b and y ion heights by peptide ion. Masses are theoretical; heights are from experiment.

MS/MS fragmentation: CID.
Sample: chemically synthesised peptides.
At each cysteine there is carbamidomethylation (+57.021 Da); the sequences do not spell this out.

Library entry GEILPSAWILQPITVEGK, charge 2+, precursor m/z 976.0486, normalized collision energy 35
300.155 7 b3
333.177 3 y3
413.239 8 b4
432.245 4 y4
510.292 1 b5
533.293 9 y5
549.332 2 y10++
597.324 2 b6
646.377 1 y6
668.361 19 b7
743.430 84 y7
769.932 100 y14++
826.475 34 y15++
854.441 42 b8
871.488 40 y8
883.017 2 y16++
947.538 3 y17++
967.525 12 b9
984.572 30 y9
1080.609 32 b10
1097.656 33 y10
1208.667 45 b11
1283.736 43 y11
1305.720 1 b12
1354.773 6 y12
1418.804 9 b13
1441.805 5 y13
1519.852 4 b14
1538.858 57 y14
1618.920 5 b15
1651.942 1 y15
1747.963 5 b16

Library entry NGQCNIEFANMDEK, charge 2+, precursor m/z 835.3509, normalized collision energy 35
276.155 5 y2
300.130 5 b3
391.182 9 y3
460.161 4 b4
522.223 15 y4
548.753 1 y9++
574.204 3 b5
636.266 46 y5
685.789 5 y11++
687.288 24 b6
707.303 47 y6
749.819 13 y12++
778.329 14 y13++
816.331 15 b7
854.371 68 y7
963.399 11 b8
983.414 100 y8
1034.436 11 b9
1096.498 16 y9
1148.479 6 b10
1210.541 24 y10
1279.519 10 b11
1370.572 33 y11
1394.546 15 b12
1523.589 6 b13

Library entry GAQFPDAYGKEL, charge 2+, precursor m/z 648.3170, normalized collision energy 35
257.124 8 b3
261.145 2 y2
389.239 3 y3
404.193 29 b4
446.261 19 y4
501.246 3 b5
518.248 4 b10++
520.258 12 y9++
582.770 35 b11++
584.288 13 y10++
609.324 11 y5
616.273 9 b6
619.806 9 y11++
680.361 10 y6
687.310 5 b7
795.388 7 y7
850.373 17 b8
892.441 100 y8
907.394 5 b9
1035.489 16 b10
1039.510 25 y9
1164.532 4 b11
1167.568 2 y10

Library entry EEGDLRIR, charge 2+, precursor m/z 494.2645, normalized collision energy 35
175.119 9 y1
279.198 100 y4++
288.203 8 y2
336.711 2 y5++
365.222 30 y6++
429.743 33 y7++
431.141 2 b4
444.304 2 y3
557.388 12 y4
700.326 3 b6
729.437 2 y6
813.410 6 b7